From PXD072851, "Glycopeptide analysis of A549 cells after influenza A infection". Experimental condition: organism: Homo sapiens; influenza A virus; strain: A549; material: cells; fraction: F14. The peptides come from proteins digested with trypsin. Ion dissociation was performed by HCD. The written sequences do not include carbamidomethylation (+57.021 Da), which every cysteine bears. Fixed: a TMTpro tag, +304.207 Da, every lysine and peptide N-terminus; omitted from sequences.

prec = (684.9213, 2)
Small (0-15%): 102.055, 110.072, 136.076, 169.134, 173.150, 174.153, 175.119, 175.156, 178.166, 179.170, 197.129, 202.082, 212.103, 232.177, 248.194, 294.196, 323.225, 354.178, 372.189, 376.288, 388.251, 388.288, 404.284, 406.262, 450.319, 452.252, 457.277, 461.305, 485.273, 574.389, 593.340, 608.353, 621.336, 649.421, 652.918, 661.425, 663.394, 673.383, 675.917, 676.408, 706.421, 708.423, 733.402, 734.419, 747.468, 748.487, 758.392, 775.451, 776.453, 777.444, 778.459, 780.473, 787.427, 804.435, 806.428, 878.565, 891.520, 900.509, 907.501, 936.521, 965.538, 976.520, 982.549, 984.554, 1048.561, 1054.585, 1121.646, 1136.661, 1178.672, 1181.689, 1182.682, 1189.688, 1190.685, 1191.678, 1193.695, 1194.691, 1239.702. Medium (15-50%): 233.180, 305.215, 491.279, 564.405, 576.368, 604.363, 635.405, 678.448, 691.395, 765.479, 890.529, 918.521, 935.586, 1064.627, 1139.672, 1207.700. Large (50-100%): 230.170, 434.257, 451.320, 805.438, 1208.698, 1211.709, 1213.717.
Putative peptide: EGLSNIK
Certainty: confident, 99%
Chemical formula: C48[13C]14H107N11[15N]4O18 | Precursor mass error: +0.8 ppm | Intensity explained: 48% | Bond coverage: 6 of 6 | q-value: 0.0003 | From protein: EEF1A lysine methyltransferase 2 (EEF1AKMT2, Q5JPI9) | Position in protein: 125-131
Peaks accounted for:
mz,ion
102.055,immonium E
202.082,internal SN
305.215,tag ion
372.189,internal GLSN
406.262,a1
434.257,b1
451.320,y1
491.279,b2
564.405,y2
576.368,a3
604.363,b3
661.425,y3-NH3
673.383,b4-H2O
675.917,precursor-H2O^2
676.408,precursor-NH3^2
678.448,y3
691.395,b4
747.468,y4-H2O
765.479,y4
777.444,a5
787.427,b5-H2O
805.438,b5
878.565,y5
890.529,a6
900.509,b6-H2O
918.521,b6
935.586,y6